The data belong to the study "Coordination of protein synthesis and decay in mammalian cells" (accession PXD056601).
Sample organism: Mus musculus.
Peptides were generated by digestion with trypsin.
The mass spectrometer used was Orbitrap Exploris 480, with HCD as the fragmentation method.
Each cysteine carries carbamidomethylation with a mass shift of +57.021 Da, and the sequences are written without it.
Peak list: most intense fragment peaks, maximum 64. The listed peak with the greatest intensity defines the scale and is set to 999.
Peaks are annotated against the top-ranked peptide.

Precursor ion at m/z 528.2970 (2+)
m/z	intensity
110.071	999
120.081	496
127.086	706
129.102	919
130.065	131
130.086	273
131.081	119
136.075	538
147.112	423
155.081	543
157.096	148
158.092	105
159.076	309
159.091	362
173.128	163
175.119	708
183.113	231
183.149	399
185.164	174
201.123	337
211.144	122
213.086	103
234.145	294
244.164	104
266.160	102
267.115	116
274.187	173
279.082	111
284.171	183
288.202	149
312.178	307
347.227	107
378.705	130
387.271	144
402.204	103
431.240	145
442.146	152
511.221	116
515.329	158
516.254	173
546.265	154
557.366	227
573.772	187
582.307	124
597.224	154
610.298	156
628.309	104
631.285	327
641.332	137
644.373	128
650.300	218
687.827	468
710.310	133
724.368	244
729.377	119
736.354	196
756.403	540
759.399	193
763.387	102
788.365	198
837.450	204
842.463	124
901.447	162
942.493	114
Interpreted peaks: y1 (147.112) | y2 (284.171) | y3 (431.240) | y4 (546.265) | y6 (756.403) | y6 2+ (378.705) | b2 (201.123) | y1-H2O (129.102) | y1-NH3 (130.086) | y2-H2O (266.160) | b2-H2O (183.113) | a2 (173.128) | internal-PIDFH (610.298) | H immonium (110.071) | F immonium (120.081)
Rank 1: ISVPIDFHK - almost certain, 99%
Modifications: none
Molecular formula: C50H78N12O13
Theoretical neutral mass: 1054.5811 Da
Precursor mass error: -1.6 ppm
Matched intensity: 33%
Bonds covered: 6 of 8
Protein match: DNA primase small subunit (Prim1, P20664)
Residues: 329-337
Protein's organism: Mus musculus
Measured neutral mass: 1054.579 Da
Order not fixed by the main ion series: I1-S2, P4-I5
Apparently also in the isolation window: GPLM[+15.9949]MYISK (2+), giving b2 (155.081) | y2 (234.145) | y3 (347.227) | y5 (641.332) | y6 (788.365) | y7 (901.447)